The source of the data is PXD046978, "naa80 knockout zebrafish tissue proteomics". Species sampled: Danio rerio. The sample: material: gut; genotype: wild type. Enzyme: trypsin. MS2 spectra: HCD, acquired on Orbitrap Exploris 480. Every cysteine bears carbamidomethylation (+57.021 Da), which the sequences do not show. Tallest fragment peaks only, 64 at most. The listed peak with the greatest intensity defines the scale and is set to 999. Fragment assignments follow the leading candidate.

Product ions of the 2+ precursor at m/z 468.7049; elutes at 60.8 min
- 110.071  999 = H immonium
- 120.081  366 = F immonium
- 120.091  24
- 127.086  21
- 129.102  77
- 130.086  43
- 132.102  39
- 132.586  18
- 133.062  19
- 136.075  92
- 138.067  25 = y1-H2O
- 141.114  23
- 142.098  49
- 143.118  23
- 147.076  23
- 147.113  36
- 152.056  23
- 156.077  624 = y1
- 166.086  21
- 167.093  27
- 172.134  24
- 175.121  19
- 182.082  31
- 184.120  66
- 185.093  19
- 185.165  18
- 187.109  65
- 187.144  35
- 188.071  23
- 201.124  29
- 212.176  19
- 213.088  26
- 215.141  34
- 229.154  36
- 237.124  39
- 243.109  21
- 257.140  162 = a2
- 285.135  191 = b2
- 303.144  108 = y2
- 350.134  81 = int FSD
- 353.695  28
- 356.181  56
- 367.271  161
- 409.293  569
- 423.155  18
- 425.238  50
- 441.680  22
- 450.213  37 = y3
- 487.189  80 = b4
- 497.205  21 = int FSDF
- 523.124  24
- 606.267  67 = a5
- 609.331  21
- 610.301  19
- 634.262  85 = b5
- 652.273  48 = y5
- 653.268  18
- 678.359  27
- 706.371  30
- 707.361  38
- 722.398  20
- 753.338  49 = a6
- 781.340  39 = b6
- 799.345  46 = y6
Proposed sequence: HFSDFFH
Estimated probability: 90%
Mods: none
Elemental formula: C46H53N11O11
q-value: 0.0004